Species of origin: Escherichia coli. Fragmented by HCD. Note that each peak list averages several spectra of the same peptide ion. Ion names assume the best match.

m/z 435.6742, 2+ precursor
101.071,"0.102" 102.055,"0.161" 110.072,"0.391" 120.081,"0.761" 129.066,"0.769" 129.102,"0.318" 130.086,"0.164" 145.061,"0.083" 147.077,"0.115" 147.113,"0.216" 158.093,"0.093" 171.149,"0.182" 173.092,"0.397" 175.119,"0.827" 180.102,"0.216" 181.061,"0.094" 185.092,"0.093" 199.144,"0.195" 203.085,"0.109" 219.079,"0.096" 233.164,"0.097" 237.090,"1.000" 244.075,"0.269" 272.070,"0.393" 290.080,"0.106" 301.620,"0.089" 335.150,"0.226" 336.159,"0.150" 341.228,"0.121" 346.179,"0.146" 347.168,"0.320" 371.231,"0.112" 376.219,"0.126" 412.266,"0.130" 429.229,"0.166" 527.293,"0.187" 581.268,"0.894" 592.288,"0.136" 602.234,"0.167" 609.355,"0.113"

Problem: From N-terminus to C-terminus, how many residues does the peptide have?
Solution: The peptide is 7 residues long.

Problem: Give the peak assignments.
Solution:
mz,ion
102.06,a1
120.08,immonium F
158.09,y1-NH3
175.12,y1
272.07,b2-H2O
290.08,b2
347.17,y3
581.27,y5

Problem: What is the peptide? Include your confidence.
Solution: EC(+57.02)FSGDR
Certainty: 98%

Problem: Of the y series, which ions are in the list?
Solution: y1, y3 and y5.